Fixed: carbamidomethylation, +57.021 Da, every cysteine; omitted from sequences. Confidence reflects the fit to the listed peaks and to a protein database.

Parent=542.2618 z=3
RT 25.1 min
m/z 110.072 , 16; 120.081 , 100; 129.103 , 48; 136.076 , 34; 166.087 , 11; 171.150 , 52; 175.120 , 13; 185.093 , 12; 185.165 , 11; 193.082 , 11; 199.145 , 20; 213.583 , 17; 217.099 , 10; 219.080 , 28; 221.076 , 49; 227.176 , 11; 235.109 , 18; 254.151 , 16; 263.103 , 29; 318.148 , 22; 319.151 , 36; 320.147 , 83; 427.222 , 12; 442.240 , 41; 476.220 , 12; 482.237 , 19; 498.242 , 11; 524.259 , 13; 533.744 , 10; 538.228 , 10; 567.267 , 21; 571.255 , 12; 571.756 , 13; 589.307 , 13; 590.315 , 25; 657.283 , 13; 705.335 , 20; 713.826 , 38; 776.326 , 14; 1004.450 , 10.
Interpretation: VVLGDHDIYN[Deamidated]HEGR
Posterior probability: 0.95
Chemical formula: C70H105N21O24
Error: -0.3 ppm
Matched intensity: 27%
Cleavages seen: 7 of 13
Source protein: pancreatic elastase (cela1.3, A0A8M9PRR3)
Neutral mass: 1623.764 Da
Residues the ladder does not order: G4-D5, D7-I8, Y9-N10, H11-G13
Peak assignments:
ion	m/z
a2	171.150
y12++	713.826
imm Y	136.076
b2	199.145
imm H	110.072
y6	776.326
y1	175.120
y11++	657.283
y9++ isotope	571.756
y9++	571.255
y12+++	476.220
y4	498.242
y8	1004.450

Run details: Source organism: Danio rerio. Recorded for this sample: material: gastrointestinal tract. Digestion was done with trypsin. Acquired on Q Exactive HF with HCD.